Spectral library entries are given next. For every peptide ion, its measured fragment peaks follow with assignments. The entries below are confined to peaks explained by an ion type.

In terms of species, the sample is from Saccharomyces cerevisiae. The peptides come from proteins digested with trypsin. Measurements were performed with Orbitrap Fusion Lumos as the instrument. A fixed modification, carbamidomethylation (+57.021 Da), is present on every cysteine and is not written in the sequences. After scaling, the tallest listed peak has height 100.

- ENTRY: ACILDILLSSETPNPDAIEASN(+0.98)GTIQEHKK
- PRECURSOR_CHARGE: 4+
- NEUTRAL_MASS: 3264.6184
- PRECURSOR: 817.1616
#m/e|Relative intensity [%]|label
975.482|100.0|y18 2+
869.933|43.8|y16 2+
799.438|38.3|b7
1026.005|36.7|y19 2+
686.354|34.4|b6
940.521|30.2|y8
1177.558|30.2|y22 2+
232.075|28.3|b2
1134.042|18.4|y21 2+
573.270|17.7|b5
345.159|17.0|b3
1342.658|16.2|y12
342.202|14.8|internal ILD
1142.580|14.2|y10
1213.616|13.1|y11
1055.547|12.6|y9
1168.553|12.5|y22-H2O 2+
212.103|12.5|internal PN
455.286|11.9|internal ILDI
650.657|11.2|y18 3+
1090.526|11.1|y20 2+
912.522|10.6|b8
926.955|8.2|y17 2+
966.476|7.8|y18-H2O 2+
1234.100|7.0|y23 2+
458.243|6.9|b4
1081.521|6.5|y20-H2O 2+
470.764|6.5|y8 2+
1125.037|6.5|y21-H2O 2+
405.162|6.5|internal SSET
1225.095|6.3|y23-H2O 2+
684.340|6.2|y19 3+
1455.742|5.8|y13
412.267|5.8|y3
1526.779|5.7|y14
1738.857|5.5|y16
658.359|5.2|a6
763.894|5.1|y14 2+
199.180|5.0|internal IL-CO
608.304|4.8|internal PNPDAI
860.929|4.7|y16-H2O 2+
227.175|4.6|internal IL
424.183|4.5|internal PNPD
555.259|4.4|b5-H2O
502.233|4.2|internal CILD
1017.000|4.2|y19-H2O 2+
669.368|4.1|y5
668.344|4.0|b6-H2O
771.443|4.0|a7
671.834|3.9|y12 2+
427.291|3.7|internal ILLS
204.080|3.7|a2
781.427|3.6|b7-H2O
999.554|3.6|b9
END
Probability correct: 0.99